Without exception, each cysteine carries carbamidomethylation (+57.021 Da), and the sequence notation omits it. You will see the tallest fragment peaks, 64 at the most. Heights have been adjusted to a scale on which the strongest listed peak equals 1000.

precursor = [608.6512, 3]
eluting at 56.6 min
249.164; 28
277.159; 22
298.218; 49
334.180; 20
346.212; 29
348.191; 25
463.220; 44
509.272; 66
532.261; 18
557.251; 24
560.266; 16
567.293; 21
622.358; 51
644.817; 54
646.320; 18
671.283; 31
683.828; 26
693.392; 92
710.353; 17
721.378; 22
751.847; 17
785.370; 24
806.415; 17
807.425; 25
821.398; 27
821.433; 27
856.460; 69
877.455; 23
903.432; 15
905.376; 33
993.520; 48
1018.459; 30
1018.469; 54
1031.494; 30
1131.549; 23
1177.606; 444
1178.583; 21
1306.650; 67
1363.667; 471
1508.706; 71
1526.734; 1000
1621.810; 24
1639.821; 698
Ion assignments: 346.212 y(3) +AQK, 509.272 y(4) +Y, 622.358 y(5) +I, 693.392 y(6) +A, 856.460 y(7) +Y, 993.520 y(8) +H, 1177.606 y(10) +PS, 1306.650 y(11) +E, 1363.667 y(12) +G, 1526.734 y(13) +Y, 1639.821 y(14) +I, 298.218 b(3) +AII, 1131.549 b(10), 532.261 y(9)-NH3(2+), 644.817 y(11)-H2O(2+), 1508.706 y(13)-H2O, 1621.810 y(14)-H2O, 334.180 IYG internal, 348.191 YAI internal, 463.220 IYGE internal
Leading candidate: AIIYGEPSHYAIYAQK, probability 0.99
PTMs: none | Elemental formula: C86H126N20O24 | Calculated mass: 1822.9254 Da | Precursor error: +3.5 ppm | Explained intensity: 86% | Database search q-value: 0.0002

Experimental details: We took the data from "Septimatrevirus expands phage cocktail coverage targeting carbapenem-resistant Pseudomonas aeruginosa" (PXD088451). Cleavage enzyme: trypsin. The experiment used timsTOF HT as its mass spectrometer.